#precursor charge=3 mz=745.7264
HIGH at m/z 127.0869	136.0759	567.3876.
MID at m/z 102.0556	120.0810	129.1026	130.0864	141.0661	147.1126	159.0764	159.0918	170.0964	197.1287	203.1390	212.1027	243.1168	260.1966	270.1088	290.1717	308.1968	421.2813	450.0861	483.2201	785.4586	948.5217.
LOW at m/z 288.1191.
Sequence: GTEAAAGTLTEITAYSMPPIIK
ID confidence: 0.90
PTMs: none; Molecular formula: C99H163N23O33S; Theoretical neutral mass: 2234.1504 Da; Precursor mass error: +3.1 ppm; Matched intensity: 70%; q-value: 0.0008; Source protein: Serpin family A member 10 (SERPINA10, A0A5F5Q4D2); Position in protein: 426-447; Neutral mass: 2234.157 Da; Residues the ladder does not order: G1-T2, A4-A14, S16-M17, P18-I20
Annotated peaks:
ion	m/z
immonium E	102.0556
y1-H2O+	129.1026
y1-NH3+	130.0864
immonium Y	136.0759
b2-H2O+	141.0661
y1+	147.1126
b2+	159.0764
y2+	260.1966
b3-H2O+	270.1088
b3+	288.1191
int PPI	308.1968
int PPII	421.2813
b6-H2O+	483.2201
y5+	567.3876
y7+	785.4586
y8+	948.5217

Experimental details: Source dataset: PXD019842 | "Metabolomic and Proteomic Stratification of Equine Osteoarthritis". Biological source: Equus caballus. Recorded for this sample: material: synovial fluid; extract: ProteoMiner depleted. The protein sample was treated with trypsin for digestion. Spectra from Q Exactive.